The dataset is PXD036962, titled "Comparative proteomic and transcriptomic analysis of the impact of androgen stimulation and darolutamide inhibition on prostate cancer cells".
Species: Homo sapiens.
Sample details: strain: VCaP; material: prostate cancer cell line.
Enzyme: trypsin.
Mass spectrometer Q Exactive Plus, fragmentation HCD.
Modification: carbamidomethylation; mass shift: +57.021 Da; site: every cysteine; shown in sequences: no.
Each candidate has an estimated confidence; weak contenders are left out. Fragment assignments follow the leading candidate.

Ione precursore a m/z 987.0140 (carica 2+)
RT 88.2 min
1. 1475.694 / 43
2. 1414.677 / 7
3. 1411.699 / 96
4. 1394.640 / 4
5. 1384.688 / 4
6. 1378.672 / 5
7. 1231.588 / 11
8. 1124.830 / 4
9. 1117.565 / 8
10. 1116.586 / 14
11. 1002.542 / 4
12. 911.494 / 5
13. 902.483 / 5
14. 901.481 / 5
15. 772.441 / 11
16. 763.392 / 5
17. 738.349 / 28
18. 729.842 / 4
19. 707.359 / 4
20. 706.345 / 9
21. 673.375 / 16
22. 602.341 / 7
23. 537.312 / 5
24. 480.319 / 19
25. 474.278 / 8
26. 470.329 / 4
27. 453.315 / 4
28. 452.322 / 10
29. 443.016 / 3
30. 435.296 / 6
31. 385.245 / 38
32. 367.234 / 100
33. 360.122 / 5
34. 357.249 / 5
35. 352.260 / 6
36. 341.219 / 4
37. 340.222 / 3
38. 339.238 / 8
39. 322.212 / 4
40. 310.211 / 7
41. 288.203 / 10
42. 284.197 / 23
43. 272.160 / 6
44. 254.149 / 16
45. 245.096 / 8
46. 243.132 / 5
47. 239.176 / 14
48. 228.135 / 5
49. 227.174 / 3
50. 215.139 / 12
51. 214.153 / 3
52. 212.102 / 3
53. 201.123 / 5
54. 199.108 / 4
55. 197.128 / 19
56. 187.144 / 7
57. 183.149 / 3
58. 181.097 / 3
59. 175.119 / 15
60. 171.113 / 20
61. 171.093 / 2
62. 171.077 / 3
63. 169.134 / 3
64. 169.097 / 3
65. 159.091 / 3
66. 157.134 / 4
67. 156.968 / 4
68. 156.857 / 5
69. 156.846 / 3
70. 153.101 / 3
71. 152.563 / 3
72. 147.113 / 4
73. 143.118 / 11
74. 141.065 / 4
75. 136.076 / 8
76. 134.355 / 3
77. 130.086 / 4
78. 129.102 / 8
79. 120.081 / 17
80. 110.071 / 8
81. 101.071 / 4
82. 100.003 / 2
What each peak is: y1+ 175.119; y2+ 288.203; y3+ 474.278; y4+ 602.341; y5+ 673.375; y6+ 772.441; y7+ 901.481; y8+ 1002.542; y9+ 1116.586; y12+ 1475.694; y12++ 738.349; b2+ 171.113; b3+ 284.197; b4+ 385.245; y12-CH4SO+ 1411.699; y12-NH3++ 729.842; b2-H2O+ 153.101; b4-H2O+ 367.234; b5-H2O+ 480.319; a2+ 143.118; a4+ 357.249; internal LT-CO 187.144; internal LT-H2O 197.128; internal LT 215.139; internal LL 227.174; internal PM(+15.99) 245.096; internal PM(+15.99)D 360.122; imm Q 101.071; imm W 159.091; y7+ 13C 902.483
Peptide: GLLTIPM(+15.99)DNTEVAQWLR
Confidence: secure
Matched intensity: 66%; Backbone bonds with an ion: 13 of 16; Protein: Golgi-specific brefeldin A-resistance guanine nucleotide exchange factor 1 (GBF1, Q92538); Neutral mass: 1972.013 Da